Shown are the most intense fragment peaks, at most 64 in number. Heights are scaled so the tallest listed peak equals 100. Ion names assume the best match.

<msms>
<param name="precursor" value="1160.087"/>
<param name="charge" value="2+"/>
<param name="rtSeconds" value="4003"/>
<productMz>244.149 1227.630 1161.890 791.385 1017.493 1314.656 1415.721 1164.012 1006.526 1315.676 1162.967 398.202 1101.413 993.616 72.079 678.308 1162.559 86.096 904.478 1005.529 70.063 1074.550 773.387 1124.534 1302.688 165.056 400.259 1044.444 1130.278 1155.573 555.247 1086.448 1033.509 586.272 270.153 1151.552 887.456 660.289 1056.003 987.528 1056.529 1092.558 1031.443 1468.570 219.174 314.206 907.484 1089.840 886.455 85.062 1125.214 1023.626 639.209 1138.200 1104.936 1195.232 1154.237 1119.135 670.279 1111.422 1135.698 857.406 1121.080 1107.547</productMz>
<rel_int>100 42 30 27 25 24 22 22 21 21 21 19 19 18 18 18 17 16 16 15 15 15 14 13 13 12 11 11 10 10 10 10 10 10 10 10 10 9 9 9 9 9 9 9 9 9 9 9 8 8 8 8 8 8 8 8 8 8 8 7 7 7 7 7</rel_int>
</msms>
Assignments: y9 (1017.493), y11 +PI (1227.630), y12 +S (1314.656), y13 +T (1415.721), b7 (678.308), b8 +I (791.385), b9 +I (904.478), b10 +T (1005.529), b11 +S (1092.558), b13 +PI (1302.688), b5-H2O (398.202), b7-H2O (660.289), b8-H2O (773.387), b9-H2O (886.455), b10-H2O (987.528), b11-H2O (1074.550), Imm-P (70.063), Imm-V (72.079), Imm-L/I (86.096)
Putative IDs:
  TASGVFDIITSPIPTESMVEPK | 90%
Modifications: none | Elemental formula: C103H167N23O35S | Monoisotopic mass: 2318.1716 Da | Share of listed intensity explained: 36% | Bond coverage: 6 of 21 | Neutral mass: 2318.159 Da | Residues the ladder does not order: T1-D7, P12-I13, P14-K22

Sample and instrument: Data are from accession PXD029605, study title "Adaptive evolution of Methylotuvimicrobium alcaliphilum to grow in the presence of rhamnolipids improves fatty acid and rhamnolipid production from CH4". Species sampled: Methylotuvimicrobium alcaliphilum 20Z. Proteins were digested with trypsin. The mass spectrometer used for acquisition was 6550 iFunnel Q-TOF LC/MS.